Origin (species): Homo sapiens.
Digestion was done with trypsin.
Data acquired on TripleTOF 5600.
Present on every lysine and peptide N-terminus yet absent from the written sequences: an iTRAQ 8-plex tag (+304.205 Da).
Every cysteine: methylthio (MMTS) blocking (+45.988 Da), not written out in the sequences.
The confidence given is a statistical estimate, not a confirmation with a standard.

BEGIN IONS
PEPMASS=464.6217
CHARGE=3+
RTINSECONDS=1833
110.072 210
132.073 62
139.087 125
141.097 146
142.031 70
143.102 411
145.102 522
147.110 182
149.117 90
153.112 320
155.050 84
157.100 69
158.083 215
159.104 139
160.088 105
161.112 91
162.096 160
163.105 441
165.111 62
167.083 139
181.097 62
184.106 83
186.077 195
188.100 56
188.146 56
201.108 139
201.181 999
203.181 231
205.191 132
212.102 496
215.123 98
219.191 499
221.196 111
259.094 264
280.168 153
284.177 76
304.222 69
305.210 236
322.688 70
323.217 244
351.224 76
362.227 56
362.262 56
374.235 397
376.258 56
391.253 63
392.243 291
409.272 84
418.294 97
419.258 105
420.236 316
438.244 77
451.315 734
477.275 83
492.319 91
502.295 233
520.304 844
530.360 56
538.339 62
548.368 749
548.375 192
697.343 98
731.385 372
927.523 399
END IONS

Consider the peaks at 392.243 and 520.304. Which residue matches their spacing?
The step is 128.061; glutamine (Q) has residue mass 128.059 and matches it.

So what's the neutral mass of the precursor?
Subtract 1.00728 from the m/z and multiply the result by 3: 1390.843 Da.

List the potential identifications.
  SQPNIPK, 99%

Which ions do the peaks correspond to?
451.315 y1, 548.368 y2, 392.243 b1, 520.304 b2, 530.360 y2-H2O, 502.295 b2-H2O, 305.210 tag ion

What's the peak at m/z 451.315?
The ion y1 gives the peak at m/z 451.315; it corresponds to the last residue (K), charge 1+.